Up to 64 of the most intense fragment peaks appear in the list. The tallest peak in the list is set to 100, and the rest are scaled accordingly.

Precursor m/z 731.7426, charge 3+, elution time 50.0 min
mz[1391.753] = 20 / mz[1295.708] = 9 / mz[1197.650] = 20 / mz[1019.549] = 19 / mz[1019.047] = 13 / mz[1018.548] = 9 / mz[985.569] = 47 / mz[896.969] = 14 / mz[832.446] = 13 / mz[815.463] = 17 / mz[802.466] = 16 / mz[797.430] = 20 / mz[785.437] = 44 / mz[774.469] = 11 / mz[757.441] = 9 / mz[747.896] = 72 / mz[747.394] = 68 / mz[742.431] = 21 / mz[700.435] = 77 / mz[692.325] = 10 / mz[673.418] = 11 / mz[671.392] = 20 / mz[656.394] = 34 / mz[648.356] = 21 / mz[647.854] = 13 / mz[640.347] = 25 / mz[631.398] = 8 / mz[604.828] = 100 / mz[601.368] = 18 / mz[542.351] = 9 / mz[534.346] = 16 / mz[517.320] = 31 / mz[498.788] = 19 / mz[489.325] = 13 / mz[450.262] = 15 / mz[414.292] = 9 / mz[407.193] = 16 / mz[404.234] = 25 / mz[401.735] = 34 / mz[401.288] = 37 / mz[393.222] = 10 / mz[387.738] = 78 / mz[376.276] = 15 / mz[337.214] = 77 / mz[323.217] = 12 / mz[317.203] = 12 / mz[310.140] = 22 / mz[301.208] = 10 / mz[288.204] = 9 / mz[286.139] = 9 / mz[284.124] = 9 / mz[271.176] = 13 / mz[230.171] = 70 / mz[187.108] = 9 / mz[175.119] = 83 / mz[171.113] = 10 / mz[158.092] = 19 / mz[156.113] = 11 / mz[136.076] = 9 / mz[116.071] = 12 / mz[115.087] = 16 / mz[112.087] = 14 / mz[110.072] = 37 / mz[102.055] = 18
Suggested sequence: (+229.16)-SSLREPPPDAVDVAELLR
Estimated confidence: 99%
Modified residues: a TMT 6/10/11-plex tag on the N-terminus; Chemical formula: C93[13C]4H162N25[15N]O31; Monoisotopic mass: 2192.2004 Da; Bond coverage: 16 of 17; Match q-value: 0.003; From protein: Malonyl-CoA-acyl carrier protein transacylase, mitochondrial (Mcat, Q8R3F5); Taxon: Mus musculus
Fragment ions: 102.055 E immonium; 112.087 R-NH3 immonium; 158.092 y1-NH3; 171.113 int. AV; 175.119 y1; 230.171 intact tag; 271.176 y2-NH3; 284.124 int. PDA; 286.139 int. DAV; 288.204 y2; 310.140 int. PPD; 317.203 b1; 337.214 b4++; 393.222 b5-NH3++; 401.288 y3; 401.735 b5++; 404.234 b2; 407.193 int. PPPD; 450.262 b6++; 489.325 a3; 498.788 b7++; 517.320 b3; 601.368 y5; 604.828 b9++; 640.347 b10++; 647.854 y12++; 656.394 b4-NH3; 673.418 b4; 700.435 y6; 747.394 b12++; 747.896 b12++ iso1; 774.469 a5; 785.437 b5-NH3; 802.466 b5; 815.463 y7; 832.446 b14++; 896.969 b15++; 985.569 y9; 1197.650 y11; 1391.753 y13

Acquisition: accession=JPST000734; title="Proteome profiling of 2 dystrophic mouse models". The sample under study is from Mus musculus. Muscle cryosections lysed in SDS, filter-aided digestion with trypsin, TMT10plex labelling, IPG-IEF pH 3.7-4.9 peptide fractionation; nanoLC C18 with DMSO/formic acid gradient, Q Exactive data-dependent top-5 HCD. Recorded for this sample: strain: C57BL/6 background; material: tibialis anterior muscle; health: mixed: healthy and Duchenne muscular dystrophy models; time: 80 weeks of age; multiplexed genotypes: wild type, mdx, mdx52 (3 mice each); fraction: IEF fraction 39. Digestion protease: trypsin. Instrument: Q Exactive (fragmentation by HCD).